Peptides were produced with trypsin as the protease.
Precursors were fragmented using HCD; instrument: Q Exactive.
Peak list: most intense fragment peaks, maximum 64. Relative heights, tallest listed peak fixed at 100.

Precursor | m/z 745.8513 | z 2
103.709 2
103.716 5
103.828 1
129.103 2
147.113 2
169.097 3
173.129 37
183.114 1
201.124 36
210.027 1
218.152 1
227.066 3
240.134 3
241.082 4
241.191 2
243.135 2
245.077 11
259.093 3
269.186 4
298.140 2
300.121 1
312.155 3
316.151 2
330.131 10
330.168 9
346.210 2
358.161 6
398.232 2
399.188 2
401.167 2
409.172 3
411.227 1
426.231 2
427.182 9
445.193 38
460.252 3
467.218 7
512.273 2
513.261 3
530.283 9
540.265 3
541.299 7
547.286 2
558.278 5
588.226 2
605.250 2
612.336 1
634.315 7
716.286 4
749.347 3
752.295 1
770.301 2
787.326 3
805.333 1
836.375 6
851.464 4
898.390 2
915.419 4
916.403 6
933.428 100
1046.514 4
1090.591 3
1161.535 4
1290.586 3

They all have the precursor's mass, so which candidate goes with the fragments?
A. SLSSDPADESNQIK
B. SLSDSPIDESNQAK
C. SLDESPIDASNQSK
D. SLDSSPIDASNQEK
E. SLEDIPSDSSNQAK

E fits best.

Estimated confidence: almost certain, 99%
Assigned peaks: 147.113 is y1, 218.152 is y2, 346.210 is y3, 460.252 is y4, 547.286 is y5, 634.315 is y6, 749.347 is y7, 836.375 is y8, 933.428 is y9, 467.218 is y9²⁺, 1046.514 is y10, 1161.535 is y11, 1290.586 is y12, 201.124 is b2, 330.168 is b3, 445.193 is b4, 558.278 is b5, 129.103 is y1-H2O, 915.419 is y9-H2O, 916.403 is y9-NH3, 183.114 is b2-H2O, 312.155 is b3-H2O, 427.182 is b4-H2O, 540.265 is b5-H2O, 173.129 is a2, 530.283 is a5, 227.066 is int ED-H2O, 243.135 is int LE, 245.077 is int ED, 300.121 is int PSD, 358.161 is int LED, 588.226 is int PSDSSN